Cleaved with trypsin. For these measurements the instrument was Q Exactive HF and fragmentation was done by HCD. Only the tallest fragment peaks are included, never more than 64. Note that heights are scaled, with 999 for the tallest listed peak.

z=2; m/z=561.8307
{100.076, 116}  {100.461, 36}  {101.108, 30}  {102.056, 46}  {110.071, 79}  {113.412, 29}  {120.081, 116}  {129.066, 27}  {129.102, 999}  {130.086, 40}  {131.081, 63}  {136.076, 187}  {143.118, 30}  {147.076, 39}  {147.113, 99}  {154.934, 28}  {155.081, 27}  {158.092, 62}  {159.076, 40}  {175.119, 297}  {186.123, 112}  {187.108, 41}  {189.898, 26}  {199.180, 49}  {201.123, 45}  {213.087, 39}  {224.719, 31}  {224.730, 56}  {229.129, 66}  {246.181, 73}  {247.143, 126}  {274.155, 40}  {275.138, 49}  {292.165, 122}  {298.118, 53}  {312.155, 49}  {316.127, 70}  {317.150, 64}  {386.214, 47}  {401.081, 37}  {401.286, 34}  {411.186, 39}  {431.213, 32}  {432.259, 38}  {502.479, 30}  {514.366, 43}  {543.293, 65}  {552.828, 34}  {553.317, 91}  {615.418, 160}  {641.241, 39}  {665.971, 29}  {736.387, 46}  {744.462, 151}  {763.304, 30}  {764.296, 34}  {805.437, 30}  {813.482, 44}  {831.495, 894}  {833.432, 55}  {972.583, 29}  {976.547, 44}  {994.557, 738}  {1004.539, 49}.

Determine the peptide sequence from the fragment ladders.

Given a precursor m/z of 561.8307 and a charge of 2+, the neutral mass equals 1121.647 Da.

y series, read from the C-terminus, starting from water plus a proton (19.018):
y1 175.119: +156.101 = R
y3 401.286: +226.167 = tentatively L/I + L/I
y4 514.366: +113.080 = L/I
y5 615.418: +101.052 = T
y6 744.462: +129.044 = E
y7 831.495: +87.033 = S
y8 994.557: +163.062 = Y
From the last y ion to the whole peptide (MH+): 128.10 = K

Sequence with mass gaps: KYSETL<gap 226.167>R. Any L could be I.

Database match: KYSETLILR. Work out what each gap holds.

- IL: calculated 226.168, observed 226.167
Calculated mass 1121.644 Da; observed 1121.647 Da.

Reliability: almost certain
Fragment matches:
- y(1), 175.119
- y(3), 401.286
- y(4), 514.366
- y(5), 615.418
- y(6), 744.462
- y(7), 831.495
- y(8), 994.557
- b(2), 292.165
- y(1)-NH3, 158.092
- y(7)-H2O, 813.482
- y(8)-H2O, 976.547
- b(2)-H2O, 274.155
- b(2)-NH3, 275.138
- a(1), 101.108
- precursor-H2O++, 552.828
- precursor-NH3++, 553.317
- SETL internal, 431.213
- imm E, 102.056
- imm Y, 136.076